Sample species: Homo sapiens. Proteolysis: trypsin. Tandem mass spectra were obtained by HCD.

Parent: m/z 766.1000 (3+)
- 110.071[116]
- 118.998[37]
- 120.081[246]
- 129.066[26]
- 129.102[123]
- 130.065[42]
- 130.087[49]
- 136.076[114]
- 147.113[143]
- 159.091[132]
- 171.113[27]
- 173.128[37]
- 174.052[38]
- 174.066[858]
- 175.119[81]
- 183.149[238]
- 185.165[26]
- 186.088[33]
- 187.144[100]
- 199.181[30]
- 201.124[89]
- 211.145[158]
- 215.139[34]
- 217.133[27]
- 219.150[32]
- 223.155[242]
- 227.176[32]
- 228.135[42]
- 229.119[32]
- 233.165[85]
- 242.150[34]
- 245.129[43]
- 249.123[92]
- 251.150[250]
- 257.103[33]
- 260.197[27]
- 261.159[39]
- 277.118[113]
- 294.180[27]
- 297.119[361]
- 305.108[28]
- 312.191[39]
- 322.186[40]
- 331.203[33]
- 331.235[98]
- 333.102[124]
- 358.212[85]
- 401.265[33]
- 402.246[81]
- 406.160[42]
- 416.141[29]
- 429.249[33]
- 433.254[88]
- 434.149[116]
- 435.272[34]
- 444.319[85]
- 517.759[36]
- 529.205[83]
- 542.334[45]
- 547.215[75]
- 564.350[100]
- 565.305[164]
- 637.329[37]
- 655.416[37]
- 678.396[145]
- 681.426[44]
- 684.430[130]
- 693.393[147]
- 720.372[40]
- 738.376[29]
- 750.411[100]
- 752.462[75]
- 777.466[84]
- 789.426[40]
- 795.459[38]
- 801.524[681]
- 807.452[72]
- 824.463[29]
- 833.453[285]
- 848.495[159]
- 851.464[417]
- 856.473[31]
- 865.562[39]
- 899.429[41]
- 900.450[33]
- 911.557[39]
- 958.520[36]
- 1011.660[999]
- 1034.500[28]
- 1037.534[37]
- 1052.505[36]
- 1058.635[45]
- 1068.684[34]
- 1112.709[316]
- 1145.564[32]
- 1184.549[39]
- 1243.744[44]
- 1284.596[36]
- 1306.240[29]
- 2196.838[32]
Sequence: HISILEGTWM[+15.9949]TPIPFIIALK
Confidence: secure
Cleavages seen: 13 of 19
Order not shown by the fragments: H1-I2, S3-L5, P12-I13, P14-I16
Peak identities: 110.071 = imm(H) | 120.081 = imm(F) | 129.102 = y1-18 | 130.087 = y1-17 | 147.113 = y1 | 159.091 = imm(W) | 173.128 = internal IS-28 | 183.149 = internal PI-28 | 199.181 = internal IL-28 | 201.124 = internal IS | 211.145 = internal PI | 217.133 = b4-18^2+ | 223.155 = a2 | 227.176 = internal IL | 233.165 = internal FI-28 | 245.129 = internal PF | 251.150 = b2 | 260.197 = y2 | 261.159 = internal FI | 294.180 = internal TPI-18 | 312.191 = internal TPI | 331.235 = y3 | 358.212 = internal IPF | 401.265 = y7^2+ | 433.254 = b4-18 | 444.319 = y4 | 542.334 = internal PFIIA | 564.350 = b5 | 655.416 = internal PFIIAL | 693.393 = b6 | 750.411 = b7 | 801.524 = y7 | 833.453 = b8-18 | 851.464 = b8 | 1011.660 = y9 | 1037.534 = b9 | 1112.709 = y10